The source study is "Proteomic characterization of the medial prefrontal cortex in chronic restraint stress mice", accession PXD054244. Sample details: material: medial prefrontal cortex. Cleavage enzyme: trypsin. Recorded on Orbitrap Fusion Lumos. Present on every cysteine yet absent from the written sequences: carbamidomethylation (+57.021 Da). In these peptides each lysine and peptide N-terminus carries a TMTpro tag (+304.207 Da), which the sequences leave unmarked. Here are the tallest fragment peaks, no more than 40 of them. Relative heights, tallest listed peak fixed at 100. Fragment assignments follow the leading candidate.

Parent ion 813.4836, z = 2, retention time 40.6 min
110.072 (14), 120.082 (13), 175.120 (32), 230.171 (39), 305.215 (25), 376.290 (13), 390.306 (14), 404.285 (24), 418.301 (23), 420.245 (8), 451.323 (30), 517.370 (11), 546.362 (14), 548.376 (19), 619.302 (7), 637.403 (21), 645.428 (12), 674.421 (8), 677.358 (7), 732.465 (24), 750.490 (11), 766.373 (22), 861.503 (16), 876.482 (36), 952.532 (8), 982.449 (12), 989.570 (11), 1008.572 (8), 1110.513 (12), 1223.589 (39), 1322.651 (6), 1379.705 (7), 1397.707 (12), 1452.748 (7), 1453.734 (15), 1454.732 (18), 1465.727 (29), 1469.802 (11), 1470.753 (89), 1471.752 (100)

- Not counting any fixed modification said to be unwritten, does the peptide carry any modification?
  None to report.

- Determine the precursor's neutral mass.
  Mass (neutral) 1624.953 Da, computed as (m/z − 1.00728) × 2.

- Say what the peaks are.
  [(876.482, "b5"), (451.323, "y1"), (305.215, "tag ion"), (418.301, "b1"), (637.403, "y2"), (390.306, "a1"), (546.362, "b2"), (989.570, "b6"), (750.490, "y3"), (674.421, "b3")]

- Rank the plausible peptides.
  - LQQSDIWK (0.99)
Probably co-isolated: VLQSEFCNAVR/2 at m/z 813.94, with y1 175.120, b2 517.370, y5 619.302, b3 645.428, b4 732.465, y6 766.373, b5 861.503, y8 982.449, b6 1008.572, y9 1110.513, y10 1223.589